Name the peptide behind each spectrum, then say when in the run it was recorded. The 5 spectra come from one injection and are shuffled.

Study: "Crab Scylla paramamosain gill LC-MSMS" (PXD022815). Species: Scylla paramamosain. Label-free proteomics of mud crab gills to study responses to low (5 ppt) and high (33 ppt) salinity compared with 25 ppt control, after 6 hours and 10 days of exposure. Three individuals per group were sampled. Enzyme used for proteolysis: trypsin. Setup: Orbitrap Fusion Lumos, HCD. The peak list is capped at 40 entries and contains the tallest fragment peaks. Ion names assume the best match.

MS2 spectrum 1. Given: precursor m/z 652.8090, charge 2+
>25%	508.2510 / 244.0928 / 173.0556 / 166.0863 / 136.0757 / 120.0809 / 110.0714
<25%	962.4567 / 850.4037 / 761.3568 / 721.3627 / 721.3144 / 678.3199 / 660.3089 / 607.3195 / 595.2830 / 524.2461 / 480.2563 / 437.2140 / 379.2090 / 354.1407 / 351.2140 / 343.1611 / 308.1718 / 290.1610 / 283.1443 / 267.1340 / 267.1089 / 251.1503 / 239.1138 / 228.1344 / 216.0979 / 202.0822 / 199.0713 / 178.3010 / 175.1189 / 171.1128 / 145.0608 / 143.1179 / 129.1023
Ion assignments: 110.0714 (imm. H) | 120.0809 (imm. F) | 143.1179 (internal-AV-CO) | 145.0608 (a2) | 166.0863 (y1) | 171.1128 (internal-AV) | 173.0556 (b2) | 216.0979 (a3) | 228.1344 (internal-GAV) | 239.1138 (internal-HE-CO) | 244.0928 (b3) | 251.1503 (internal-LH) | 267.1089 (internal-HE) | 267.1340 (y2) | 308.1718 (internal-GLH) | 343.1611 (b4) | 354.1407 (internal-HES) | 379.2090 (internal-AGLH) | 437.2140 (internal-GLHE) | 721.3144 (y6) | 721.3627 (b8) | 850.4037 (b9) | 962.4567 (y9)
Proposed sequence: DGAVAGLHESTTF - 99%
tR = 33.6 min

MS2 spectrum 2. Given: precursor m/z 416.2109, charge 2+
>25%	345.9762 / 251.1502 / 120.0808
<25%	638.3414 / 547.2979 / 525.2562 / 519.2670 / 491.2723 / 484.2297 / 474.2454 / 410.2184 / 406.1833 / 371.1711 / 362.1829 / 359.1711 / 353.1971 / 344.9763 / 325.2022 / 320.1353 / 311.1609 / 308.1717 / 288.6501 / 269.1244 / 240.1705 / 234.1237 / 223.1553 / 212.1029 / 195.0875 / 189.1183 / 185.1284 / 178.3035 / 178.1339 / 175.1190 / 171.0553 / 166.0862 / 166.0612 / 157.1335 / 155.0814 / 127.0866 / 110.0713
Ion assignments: 110.0713 (imm. H) | 120.0808 (imm. F) | 127.0866 (internal-GP-CO) | 155.0814 (internal-GP) | 166.0862 (y1) | 195.0875 (internal-HG) | 212.1029 (internal-PN) | 223.1553 (a2) | 251.1502 (b2) | 269.1244 (internal-GPN) | 308.1717 (b3) | 359.1711 (internal-PNF) | 406.1833 (internal-HGPN) | 491.2723 (a5) | 519.2670 (b5)
Proposed sequence: LHGPNFF - 85%
tR = 31.9 min

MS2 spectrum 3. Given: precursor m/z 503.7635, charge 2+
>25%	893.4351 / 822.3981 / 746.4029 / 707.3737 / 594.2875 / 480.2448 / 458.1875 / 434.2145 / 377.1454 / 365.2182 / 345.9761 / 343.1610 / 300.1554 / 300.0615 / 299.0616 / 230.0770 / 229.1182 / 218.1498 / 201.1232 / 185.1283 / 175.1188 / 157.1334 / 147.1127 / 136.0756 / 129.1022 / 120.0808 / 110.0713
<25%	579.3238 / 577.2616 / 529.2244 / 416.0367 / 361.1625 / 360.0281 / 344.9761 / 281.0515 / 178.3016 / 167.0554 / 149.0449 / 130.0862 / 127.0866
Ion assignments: 120.0808 (imm. F) | 129.1022 (y1-H2O) | 130.0862 (y1-NH3) | 147.1127 (y1) | 157.1334 (a2) | 185.1283 (b2) | 201.1232 (y2-NH3) | 218.1498 (y2) | 229.1182 (internal-DI) | 230.0770 (internal-ND) | 300.1554 (b3) | 343.1610 (internal-DIN) | 365.2182 (y3) | 377.1454 (internal-NDF) | 458.1875 (internal-DIND) | 480.2448 (y4) | 577.2616 (y5-NH3) | 594.2875 (y5) | 707.3737 (y6) | 822.3981 (y7) | 893.4351 (y8)
Proposed sequence: LADINDFAK - 99%
tR = 28.8 min

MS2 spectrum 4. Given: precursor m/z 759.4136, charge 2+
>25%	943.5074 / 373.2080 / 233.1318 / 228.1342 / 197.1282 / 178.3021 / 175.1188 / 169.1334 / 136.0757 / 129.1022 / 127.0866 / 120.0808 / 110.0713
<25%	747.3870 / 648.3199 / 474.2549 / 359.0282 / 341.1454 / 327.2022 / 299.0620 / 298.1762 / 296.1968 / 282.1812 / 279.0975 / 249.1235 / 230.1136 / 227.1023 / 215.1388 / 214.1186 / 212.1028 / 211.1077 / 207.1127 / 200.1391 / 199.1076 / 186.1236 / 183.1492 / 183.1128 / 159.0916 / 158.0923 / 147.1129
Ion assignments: 120.0808 (imm. F) | 129.1022 (y1-H2O) | 147.1129 (y1) | 200.1391 (a2) | 211.1077 (b2-NH3) | 228.1342 (b2) | 296.1968 (internal-PVV) | 298.1762 (internal-TPV) | 327.2022 (b3) | 373.2080 (y3) | 474.2549 (y4) | 648.3199 (y6) | 747.3870 (y7) | 943.5074 (y9)
Proposed sequence: LNVFTPVVSSTPEK - 99%
tR = 39.8 min

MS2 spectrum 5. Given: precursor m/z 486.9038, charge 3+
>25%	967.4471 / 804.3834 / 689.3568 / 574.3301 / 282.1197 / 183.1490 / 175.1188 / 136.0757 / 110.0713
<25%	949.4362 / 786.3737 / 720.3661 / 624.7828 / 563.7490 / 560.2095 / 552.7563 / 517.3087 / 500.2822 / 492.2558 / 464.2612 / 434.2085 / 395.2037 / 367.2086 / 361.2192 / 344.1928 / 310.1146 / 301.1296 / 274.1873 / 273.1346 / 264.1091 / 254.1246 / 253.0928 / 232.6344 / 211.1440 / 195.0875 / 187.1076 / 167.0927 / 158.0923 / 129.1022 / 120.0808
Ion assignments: 110.0713 (imm. H) | 136.0757 (imm. Y) | 158.0923 (y1-NH3) | 167.0927 (internal-GH-CO) | 175.1188 (y1) | 183.1490 (a2) | 187.1076 (internal-VS) | 195.0875 (internal-GH) | 211.1440 (b2) | 264.1091 (internal-SGH-H2O) | 273.1346 (internal-HY-CO) | 274.1873 (y2) | 282.1197 (internal-SGH) | 301.1296 (internal-HY) | 344.1928 (y3-NH3) | 361.2192 (y3) | 395.2037 (internal-LSGH) | 464.2612 (a5) | 492.2558 (b5) | 500.2822 (y5-NH3) | 517.3087 (y5) | 552.7563 (y10 2+) | 574.3301 (y6) | 624.7828 (y12 2+) | 689.3568 (y7) | 786.3737 (y8-H2O) | 804.3834 (y8) | 949.4362 (y9-H2O) | 967.4471 (y9)
Proposed sequence: PLSGHYDDGGVSVR - 99%
tR = 16.6 min